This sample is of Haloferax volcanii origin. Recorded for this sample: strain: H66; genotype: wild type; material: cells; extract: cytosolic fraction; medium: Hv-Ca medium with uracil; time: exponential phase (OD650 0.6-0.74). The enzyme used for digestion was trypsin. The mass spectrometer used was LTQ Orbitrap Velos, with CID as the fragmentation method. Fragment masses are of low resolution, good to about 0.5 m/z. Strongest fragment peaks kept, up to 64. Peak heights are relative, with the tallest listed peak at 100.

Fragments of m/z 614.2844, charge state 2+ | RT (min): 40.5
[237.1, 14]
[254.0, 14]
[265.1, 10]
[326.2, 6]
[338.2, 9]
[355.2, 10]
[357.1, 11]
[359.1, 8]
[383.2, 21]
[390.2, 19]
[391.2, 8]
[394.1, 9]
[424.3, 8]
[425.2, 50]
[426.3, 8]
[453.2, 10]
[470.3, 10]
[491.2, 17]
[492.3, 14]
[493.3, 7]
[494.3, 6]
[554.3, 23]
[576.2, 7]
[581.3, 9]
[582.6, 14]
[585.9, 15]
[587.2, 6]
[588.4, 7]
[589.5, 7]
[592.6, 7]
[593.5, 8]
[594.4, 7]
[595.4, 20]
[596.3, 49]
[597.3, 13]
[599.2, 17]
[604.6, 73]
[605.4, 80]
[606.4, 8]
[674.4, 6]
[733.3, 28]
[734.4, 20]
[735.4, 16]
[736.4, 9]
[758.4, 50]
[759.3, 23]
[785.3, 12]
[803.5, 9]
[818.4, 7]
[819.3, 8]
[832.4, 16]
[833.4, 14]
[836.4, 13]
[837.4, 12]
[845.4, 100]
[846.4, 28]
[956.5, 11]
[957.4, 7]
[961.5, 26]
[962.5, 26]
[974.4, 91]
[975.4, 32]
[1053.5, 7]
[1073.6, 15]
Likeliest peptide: GPVESFGESYR
Estimated probability: 99%
PTMs: none; Elemental formula: C54H78N14O19; Monoisotopic mass: 1226.5568 Da; Precursor error: -2.1 ppm; Cleavages seen: 9 of 10; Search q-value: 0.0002; Neutral mass: 1226.554 Da; Stretches of unproven order: F6-G7
Interpreted peaks:
338.2  y2
425.2  y3
554.3  y4
758.4  y6
845.4  y7
974.4  y8
1073.6  y9
585.9  y10 2+
254.0  b3
383.2  b4
470.3  b5
674.4  b7
803.5  b8
1053.5  b10
956.5  y8-H2O
785.3  b8-H2O
355.2  a4
605.4  precursor-H2O 2+
426.3  y3 13C
759.3  y6 13C
846.4  y7 13C
975.4  y8 13C